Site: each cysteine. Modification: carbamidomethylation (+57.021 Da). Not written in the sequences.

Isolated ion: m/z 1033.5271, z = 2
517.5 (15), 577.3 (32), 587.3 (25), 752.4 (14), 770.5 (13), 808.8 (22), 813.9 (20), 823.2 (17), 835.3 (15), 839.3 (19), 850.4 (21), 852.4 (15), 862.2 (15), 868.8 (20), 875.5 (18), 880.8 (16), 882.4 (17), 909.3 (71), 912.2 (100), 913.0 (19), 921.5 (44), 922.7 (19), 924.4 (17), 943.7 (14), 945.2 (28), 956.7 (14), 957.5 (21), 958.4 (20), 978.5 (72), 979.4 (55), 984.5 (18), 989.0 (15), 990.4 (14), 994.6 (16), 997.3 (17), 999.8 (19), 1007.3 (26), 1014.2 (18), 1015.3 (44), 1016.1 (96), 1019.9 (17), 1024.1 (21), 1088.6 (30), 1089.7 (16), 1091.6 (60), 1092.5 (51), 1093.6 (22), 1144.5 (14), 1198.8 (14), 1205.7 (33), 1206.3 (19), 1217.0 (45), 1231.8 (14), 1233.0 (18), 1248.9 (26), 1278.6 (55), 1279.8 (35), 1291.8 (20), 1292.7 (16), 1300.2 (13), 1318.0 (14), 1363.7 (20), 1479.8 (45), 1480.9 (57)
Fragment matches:
- 587.3: b5+
- 850.4: y7+
- 912.2: y17++
- 921.5: y8+
- 922.7: y8+ iso1
- 957.5: b9-H2O+
- 978.5: y9+
- 979.4: y9+ iso1
- 1088.6: b10+
- 1089.7: b10+ iso1
- 1091.6: y10+
- 1092.5: y10+ iso1
- 1291.8: y12+
- 1292.7: y12+ iso1
- 1479.8: y14+
Candidate: DQPFVTSSIIGATTMEQLK (0.99)
PTMs: none; Error: -0.2 ppm; Backbone bonds with an ion: 7 of 18; Protein match: NADP-dependent oxidoreductase domain-containing protein (KP509_02G041100, A0A8T2V911); Observed mass: 2065.040 Da

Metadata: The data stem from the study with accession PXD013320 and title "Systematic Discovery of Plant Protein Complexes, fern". Sample origin: Ceratopteris richardii. Sample conditions: run type: fraction series; material: frond extract; extract: native extract, size exclusion chromatography. The peptides result from digestion with trypsin. Data were collected on Orbitrap Fusion. Fragments were measured at unit resolution, so match them within 0.5 m/z.